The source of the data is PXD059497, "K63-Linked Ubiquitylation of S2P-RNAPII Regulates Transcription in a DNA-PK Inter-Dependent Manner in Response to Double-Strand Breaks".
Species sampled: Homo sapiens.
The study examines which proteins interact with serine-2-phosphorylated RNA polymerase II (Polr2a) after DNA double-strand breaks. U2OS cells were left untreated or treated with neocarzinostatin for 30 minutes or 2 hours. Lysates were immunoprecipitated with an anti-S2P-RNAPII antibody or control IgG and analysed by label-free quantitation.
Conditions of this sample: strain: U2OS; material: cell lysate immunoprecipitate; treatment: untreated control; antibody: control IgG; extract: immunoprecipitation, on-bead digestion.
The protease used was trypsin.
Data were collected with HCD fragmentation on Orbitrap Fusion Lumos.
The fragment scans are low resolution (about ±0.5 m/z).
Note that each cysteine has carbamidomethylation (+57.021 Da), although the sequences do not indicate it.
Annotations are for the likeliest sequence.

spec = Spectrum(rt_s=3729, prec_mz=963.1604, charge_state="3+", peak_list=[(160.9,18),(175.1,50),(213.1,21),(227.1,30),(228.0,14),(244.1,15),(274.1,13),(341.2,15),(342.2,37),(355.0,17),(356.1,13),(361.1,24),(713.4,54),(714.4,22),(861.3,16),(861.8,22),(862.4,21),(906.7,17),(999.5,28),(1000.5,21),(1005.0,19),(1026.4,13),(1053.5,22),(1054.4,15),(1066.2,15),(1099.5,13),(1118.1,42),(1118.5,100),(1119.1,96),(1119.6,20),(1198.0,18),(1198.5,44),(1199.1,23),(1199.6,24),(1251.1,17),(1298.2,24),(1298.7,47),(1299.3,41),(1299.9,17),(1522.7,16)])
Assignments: y1 +R (175.1), y2 +V (274.1), y7 (713.4), y10 +PQD (1053.5), y16^2+ (861.8), y18^2+ +TW (1005.0), y20^2+ +PE (1118.5), y21^2+ +C (1198.5), y23^2+ +SL (1298.7), b3-H2O (361.1), y7 isotope (714.4), y10 isotope (1054.4)
Possible peptides:
1) YKSLCPETWPTWAGRPQDGVAVLVR at M+1 (confidence 35%)
Precursor neutral mass: 2886.459 Da (M+1 peak)